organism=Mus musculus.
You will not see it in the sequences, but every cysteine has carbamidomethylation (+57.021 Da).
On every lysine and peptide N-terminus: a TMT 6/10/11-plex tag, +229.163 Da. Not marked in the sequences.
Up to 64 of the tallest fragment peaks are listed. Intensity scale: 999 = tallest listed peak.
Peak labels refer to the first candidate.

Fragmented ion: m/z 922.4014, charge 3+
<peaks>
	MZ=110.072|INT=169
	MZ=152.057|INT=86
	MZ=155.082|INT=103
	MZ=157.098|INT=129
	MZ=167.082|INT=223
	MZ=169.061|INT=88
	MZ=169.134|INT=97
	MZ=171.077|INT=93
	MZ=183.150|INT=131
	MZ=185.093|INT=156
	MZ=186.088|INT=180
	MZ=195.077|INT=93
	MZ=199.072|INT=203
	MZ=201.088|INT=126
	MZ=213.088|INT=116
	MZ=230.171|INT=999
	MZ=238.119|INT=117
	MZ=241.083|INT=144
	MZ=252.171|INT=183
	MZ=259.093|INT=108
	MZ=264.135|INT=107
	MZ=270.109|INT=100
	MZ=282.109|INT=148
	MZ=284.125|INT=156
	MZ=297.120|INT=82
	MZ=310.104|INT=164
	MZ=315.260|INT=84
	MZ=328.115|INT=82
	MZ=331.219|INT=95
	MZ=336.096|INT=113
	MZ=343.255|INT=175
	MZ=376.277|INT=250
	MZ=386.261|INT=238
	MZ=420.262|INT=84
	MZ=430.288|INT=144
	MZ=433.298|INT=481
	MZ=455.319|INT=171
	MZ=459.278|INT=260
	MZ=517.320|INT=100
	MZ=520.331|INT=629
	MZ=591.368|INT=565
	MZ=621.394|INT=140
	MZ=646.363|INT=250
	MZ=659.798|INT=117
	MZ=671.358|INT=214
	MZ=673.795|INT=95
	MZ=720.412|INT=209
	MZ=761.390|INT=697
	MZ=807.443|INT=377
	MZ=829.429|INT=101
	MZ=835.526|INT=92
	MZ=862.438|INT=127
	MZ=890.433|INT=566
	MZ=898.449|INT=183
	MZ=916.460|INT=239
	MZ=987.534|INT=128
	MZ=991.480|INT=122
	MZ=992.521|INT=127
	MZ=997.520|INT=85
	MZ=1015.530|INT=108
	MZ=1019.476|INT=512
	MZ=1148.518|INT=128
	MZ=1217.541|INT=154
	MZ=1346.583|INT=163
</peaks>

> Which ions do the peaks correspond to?
376.277  y1
433.298  y2
520.331  y3
591.368  y4
720.412  y5
807.443  y6
992.521  y8
343.255  b1
430.288  b2
517.320  b3
646.363  b4
761.390  b5
890.433  b6
1019.476  b7
1148.518  b8
1217.541  b9-H3PO4
1346.583  b10-H3PO4
315.260  a1
862.438  a6
991.480  a7
186.088  int GQ
201.088  int EA
241.083  int EE-H2O
259.093  int EE
230.171  tag ion

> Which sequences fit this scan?
LSSEDEEES(ph)EAEEGQSEASGK (confident)

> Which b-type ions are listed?
b1, b2, b3, b4, b5, b6, b7 and b8.